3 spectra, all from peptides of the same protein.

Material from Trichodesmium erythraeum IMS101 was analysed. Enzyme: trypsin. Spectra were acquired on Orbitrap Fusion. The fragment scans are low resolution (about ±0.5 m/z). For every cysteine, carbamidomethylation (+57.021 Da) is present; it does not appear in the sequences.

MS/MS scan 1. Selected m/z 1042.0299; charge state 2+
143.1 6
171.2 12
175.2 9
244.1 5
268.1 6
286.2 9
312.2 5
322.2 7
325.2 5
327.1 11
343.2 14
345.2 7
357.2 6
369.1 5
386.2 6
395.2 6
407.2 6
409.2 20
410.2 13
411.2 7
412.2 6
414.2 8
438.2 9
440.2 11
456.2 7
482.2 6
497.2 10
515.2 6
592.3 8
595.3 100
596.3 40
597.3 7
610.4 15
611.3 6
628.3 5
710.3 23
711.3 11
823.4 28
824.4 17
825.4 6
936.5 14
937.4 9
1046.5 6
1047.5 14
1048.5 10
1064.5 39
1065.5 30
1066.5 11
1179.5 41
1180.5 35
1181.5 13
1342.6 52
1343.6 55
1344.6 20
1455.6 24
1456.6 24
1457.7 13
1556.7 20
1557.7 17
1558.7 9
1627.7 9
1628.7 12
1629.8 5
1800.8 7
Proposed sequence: IGIGDATLYDQILDWSFR
Conf.: confident, 99%
Other possibilities: none found
Peak assignments:
143.1 a2
171.2 b2
175.2 y1
322.2 y2
409.2 y3
438.2 b5-H2O
456.2 b5
595.3 y4
596.3 y4 isotope
610.4 b7-H2O
628.3 b7
710.3 y5
711.3 y5 isotope
823.4 y6
824.4 y6 isotope
936.5 y7
937.4 y7 isotope
1046.5 y8-H2O
1047.5 y8-NH3
1048.5 y8-NH3 isotope
1064.5 y8
1065.5 y8 isotope
1179.5 y9
1180.5 y9 isotope
1342.6 y10
1343.6 y10 isotope
1455.6 y11
1456.6 y11 isotope
1556.7 y12
1557.7 y12 isotope
1627.7 y13
1628.7 y13 isotope

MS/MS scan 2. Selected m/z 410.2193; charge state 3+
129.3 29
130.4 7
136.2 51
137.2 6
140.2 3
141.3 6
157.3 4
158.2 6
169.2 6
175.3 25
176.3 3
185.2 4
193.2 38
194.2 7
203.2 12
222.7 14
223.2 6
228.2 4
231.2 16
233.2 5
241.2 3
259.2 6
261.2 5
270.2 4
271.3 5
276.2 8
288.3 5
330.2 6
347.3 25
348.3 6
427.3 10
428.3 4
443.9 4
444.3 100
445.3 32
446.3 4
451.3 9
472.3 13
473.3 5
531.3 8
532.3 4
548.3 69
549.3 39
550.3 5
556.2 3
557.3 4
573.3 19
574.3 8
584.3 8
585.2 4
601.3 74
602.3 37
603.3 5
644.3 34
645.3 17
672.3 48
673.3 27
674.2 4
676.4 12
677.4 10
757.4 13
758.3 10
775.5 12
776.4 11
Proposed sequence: RWEEAIPATR
Conf.: confident, 99%
Other possibilities: none found
Peak assignments:
175.3 y1
222.7 y4++
259.2 y2-NH3
276.2 y2
330.2 y3-NH3
347.3 y3
427.3 y4-NH3
428.3 y4-NH3 isotope
443.9 y8++
444.3 y4 or a3
472.3 b3
473.3 b3 isotope
557.3 y5
573.3 a4
584.3 b4-NH3
601.3 b4
602.3 b4 isotope
672.3 b5
673.3 b5 isotope
757.4 y7

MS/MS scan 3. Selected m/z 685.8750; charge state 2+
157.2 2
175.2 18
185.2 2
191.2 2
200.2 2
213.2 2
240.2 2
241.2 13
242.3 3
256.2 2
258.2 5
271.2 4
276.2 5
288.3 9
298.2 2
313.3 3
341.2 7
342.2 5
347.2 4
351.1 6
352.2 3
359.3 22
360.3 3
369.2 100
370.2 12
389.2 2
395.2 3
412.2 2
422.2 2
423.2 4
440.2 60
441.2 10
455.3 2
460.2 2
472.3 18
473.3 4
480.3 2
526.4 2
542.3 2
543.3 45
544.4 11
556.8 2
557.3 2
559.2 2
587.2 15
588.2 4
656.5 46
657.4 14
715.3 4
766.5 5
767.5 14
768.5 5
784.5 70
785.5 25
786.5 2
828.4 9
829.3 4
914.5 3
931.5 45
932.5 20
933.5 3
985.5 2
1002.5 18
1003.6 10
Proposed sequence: (pyro)-QEQAFQLALAIR
Conf.: confident, 99%
Other possibilities: none found
Peak assignments:
157.2 y1-H2O
175.2 y1
213.2 a2
241.2 b2
271.2 y2-NH3
288.3 y2
351.1 b3-H2O
359.3 y3
360.3 y3 isotope
369.2 b3
370.2 b3 isotope
412.2 a4
422.2 b4-H2O
423.2 b4-NH3
440.2 b4
441.2 b4 isotope
472.3 y4
473.3 y4 isotope
543.3 y5
544.4 y5 isotope
559.2 a5
587.2 b5
588.2 b5 isotope
656.5 y6
657.4 y6 isotope
715.3 b6
766.5 y7-H2O
767.5 y7-NH3
768.5 y7-NH3 isotope
784.5 y7
785.5 y7 isotope
828.4 b7
829.3 b7 isotope
914.5 y8-NH3
931.5 y8
932.5 y8 isotope
1002.5 y9
1003.6 y9 isotope

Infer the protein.
5-methyltetrahydropteroyltriglutamate--homocysteine methyltransferase (metE, Q117R7).

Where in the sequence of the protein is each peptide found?
IGIGDATLYDQILDWSFR (59-76), QEQAFQLALAIR (562-573), RWEEAIPATR (723-732).

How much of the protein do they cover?
The sequence coverage is 40 of 744 residues, equal to 5%.